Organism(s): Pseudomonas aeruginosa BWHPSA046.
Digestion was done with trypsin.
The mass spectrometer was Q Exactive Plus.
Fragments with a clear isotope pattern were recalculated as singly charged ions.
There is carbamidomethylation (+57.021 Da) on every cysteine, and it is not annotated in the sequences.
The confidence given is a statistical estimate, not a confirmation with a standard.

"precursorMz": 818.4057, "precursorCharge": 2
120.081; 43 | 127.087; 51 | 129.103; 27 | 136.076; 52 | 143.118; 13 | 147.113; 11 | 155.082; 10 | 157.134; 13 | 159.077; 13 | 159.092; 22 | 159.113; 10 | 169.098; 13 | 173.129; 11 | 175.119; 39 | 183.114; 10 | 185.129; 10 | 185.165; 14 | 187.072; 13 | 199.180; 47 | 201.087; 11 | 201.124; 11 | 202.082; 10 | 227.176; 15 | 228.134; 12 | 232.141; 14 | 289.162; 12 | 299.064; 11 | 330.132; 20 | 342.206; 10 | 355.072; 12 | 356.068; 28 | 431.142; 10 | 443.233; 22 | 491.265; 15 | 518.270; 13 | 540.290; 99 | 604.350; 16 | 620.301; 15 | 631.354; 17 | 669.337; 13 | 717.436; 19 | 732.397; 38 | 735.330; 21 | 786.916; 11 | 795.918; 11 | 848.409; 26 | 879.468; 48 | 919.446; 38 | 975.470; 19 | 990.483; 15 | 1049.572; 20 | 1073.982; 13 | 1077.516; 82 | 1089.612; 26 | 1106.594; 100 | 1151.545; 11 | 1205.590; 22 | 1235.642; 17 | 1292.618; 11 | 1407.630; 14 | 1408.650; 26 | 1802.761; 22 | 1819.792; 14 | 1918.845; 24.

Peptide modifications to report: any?
Negative.

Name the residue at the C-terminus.
Arginine, R.

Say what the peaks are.
F immonium 120.08; y1 175.12; int. GGL 228.13; y2 232.14; y3 289.16; b3 330.13; int. DDAE 431.14; y5 518.27; y6 631.35; y7 732.40; y8 879.47; y10 1049.57; y11 1106.59; y12 1235.64

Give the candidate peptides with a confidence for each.
VDDAEGGLFTLTQGGR
Chance of being right: 99%

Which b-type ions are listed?
b3.

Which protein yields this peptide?
Cyanophycin synthetase (cphA, A0A0D6GP69), residues 296 to 311 (shared; other genes: 2).

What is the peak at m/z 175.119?
The identity of the m/z 175.119 peak is y1: the last residue (R), charge 1+.

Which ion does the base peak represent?
The peak at m/z 1106.594 belongs to y11, i.e. the last 11 residues (GGLFTLTQGGR), charge 1+.